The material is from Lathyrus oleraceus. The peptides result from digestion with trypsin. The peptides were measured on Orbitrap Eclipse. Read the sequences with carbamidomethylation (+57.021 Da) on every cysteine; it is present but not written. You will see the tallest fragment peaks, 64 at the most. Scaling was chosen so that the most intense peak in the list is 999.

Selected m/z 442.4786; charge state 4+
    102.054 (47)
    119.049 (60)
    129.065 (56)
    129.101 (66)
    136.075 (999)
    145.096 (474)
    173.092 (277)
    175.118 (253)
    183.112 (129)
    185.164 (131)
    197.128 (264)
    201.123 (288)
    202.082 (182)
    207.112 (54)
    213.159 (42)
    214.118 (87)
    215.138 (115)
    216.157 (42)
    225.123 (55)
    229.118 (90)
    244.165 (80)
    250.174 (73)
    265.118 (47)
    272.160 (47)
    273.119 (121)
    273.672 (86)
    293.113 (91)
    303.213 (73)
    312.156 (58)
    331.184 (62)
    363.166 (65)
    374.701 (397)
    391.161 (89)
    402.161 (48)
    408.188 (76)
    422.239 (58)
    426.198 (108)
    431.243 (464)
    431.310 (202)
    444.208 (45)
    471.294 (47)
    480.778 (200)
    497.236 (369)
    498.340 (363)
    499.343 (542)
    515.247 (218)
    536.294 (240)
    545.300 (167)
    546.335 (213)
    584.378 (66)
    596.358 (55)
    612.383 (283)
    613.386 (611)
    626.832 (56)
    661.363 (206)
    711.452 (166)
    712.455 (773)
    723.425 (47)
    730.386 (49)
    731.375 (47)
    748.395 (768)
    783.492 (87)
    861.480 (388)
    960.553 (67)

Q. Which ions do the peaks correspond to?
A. y(1) +R (175.118) | y(2) +K (303.213) | y(3) +K (431.310) | y(3)^2+ (216.157) | y(4) +D (546.335) | y(4)^2+ (273.672) | y(5) +D (661.363) | y(5)^2+ (331.184) | y(6) +S (748.395) | y(6)^2+ (374.701) | y(7) +L (861.480) | y(7)^2+ (431.243) | y(8) +V (960.553) | y(8)^2+ (480.778) | y(9)^2+ +E (545.300) | y(10)^2+ +Y (626.832) | b(4) (444.208) | b(5) +A (515.247) | y(6)-H2O (730.386) | y(6)-NH3 (731.375) | y(7)-H2O^2+ (422.239) | y(9)-H2O^2+ (536.294) | b(2)-H2O (225.123) | b(3)-H2O (312.156) | b(4)-H2O (426.198) | b(5)-H2O (497.236) | a(1) (102.054) | a(2) (215.138) | internal IS-H2O (183.112) | internal VL-CO (185.164) | internal IS (201.123) | internal SN (202.082) | internal VL (213.159) | internal EV (229.118) | internal YE-CO (265.118) | internal SNA (273.119) | internal YE (293.113) | imm Y (136.075)

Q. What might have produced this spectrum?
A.
* EISNAYEVLSDDKKR (0.99)
Probable co-eluting peptide: TAVNPLLR/2 at m/z 442.27, with b(2) (173.092) | b(3) (272.160) | y(4) (498.340) | y(5) (612.383) | y(6) (711.452)